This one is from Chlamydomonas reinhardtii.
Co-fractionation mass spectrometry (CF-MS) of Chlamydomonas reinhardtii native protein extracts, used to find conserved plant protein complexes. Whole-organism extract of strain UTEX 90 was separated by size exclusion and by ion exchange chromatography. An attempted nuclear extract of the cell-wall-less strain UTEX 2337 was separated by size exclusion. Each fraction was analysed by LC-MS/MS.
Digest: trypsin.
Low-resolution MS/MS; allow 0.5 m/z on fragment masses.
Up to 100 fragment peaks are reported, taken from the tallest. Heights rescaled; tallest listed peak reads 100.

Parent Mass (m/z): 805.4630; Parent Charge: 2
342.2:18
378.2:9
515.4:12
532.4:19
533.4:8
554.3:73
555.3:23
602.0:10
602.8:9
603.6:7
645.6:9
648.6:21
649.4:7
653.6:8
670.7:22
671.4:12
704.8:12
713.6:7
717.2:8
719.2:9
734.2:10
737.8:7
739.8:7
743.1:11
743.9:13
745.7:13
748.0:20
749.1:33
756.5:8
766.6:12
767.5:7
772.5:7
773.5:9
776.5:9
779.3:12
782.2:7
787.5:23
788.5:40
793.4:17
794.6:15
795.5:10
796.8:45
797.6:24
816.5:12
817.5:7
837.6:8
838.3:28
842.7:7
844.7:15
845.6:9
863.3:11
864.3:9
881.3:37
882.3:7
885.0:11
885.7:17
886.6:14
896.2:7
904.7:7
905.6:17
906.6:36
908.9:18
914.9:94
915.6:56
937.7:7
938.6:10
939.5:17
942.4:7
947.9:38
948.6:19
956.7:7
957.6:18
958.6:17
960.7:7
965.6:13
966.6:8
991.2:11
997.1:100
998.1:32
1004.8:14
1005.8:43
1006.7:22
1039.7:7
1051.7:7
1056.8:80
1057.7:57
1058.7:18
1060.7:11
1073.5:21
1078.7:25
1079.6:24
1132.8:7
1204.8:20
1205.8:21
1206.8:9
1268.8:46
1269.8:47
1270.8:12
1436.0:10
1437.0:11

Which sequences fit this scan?
1. ANRPDVLAQLPFLR | very strong

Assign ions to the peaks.
1056.8 [y9]; 554.3 [b5]; 1057.7 [y9 iso1]; 1268.8 [y11]; 796.8 [prec-H2O^2+]; 1078.7 [b10]; 555.3 [b5 iso1]; 532.4 [y4]; 342.2 [b3]; 957.6 [y8]; 844.7 [y7]; 965.6 [b9]; 515.4 [y4-NH3]; 766.6 [b7]; 1437.0 [b13 iso1]; 1060.7 [b10-H2O]; 1436.0 [b13]; 773.5 [y6]; 645.6 [y5]; 845.6 [y7 iso1]; 966.6 [b9 iso1]; 837.6 [b8]; 756.5 [y6-NH3]; 533.4 [y4 iso1]; 653.6 [b6]; 767.5 [b7 iso1]; 1039.7 [y9-NH3]; 937.7 [a9]

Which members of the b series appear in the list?
b3, b5, b6, b7, b8, b9, b10 and b13.

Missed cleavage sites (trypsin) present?
Missed sites: 0.

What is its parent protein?
Peptidase M11 gametolysin domain-containing protein (CHLRE_03g144564v5, A8J363), residues 352 to 365.

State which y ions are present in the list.
y4, y5, y6, y7, y8, y9 and y11.